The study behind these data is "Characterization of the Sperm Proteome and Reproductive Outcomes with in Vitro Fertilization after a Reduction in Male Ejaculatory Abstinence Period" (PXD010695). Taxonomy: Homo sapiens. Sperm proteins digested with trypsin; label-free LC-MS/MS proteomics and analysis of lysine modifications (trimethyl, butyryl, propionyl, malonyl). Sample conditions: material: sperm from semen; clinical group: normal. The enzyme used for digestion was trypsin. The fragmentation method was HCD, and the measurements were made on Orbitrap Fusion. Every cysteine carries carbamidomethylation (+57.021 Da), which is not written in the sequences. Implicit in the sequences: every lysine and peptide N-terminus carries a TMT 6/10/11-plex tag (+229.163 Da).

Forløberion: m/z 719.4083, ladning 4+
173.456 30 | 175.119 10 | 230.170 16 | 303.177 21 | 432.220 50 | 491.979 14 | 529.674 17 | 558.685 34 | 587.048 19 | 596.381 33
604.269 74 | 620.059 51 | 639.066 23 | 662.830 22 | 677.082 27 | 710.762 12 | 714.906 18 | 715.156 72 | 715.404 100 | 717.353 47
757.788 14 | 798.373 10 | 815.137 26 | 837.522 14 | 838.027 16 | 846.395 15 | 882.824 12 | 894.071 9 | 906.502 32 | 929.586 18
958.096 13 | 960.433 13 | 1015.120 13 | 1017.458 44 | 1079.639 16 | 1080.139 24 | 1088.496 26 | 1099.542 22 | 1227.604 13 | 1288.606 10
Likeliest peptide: AKESLKELSLAGNELGDEGAR
Assignment confidence: 99%
Mods: only the fixed ones
Molecular formula: C115[13C]12H215N30[15N]3O41
Theoretical neutral mass: 2873.6067 Da
From protein: Ribonuclease inhibitor (RNH1, P13489)
Protein's organism: Homo sapiens
Precursor neutral mass: 2873.604 Da
Matched peaks:
175.119 → y1
303.177 → y3
432.220 → y4
604.269 → y6
717.353 → y7
846.395 → y8
960.433 → y9
1017.458 → y10
1088.496 → y11
1288.606 → y13
491.979 → b7^3
529.674 → b8^3
837.522 → b9^2
558.685 → b9^3
894.071 → b10^2
596.381 → b10^3
929.586 → b11^2
620.059 → b11^3
958.096 → b12^2
639.066 → b12^3
1015.120 → b13^2
677.082 → b13^3
1079.639 → b14^2
757.788 → b15^3
815.137 → b17^3
714.906 → parent-H2O^4
715.156 → parent-NH3^4
230.170 → whole tag
715.404 → parent-NH3^4+i
838.027 → b9^2+i
1080.139 → b14^2+i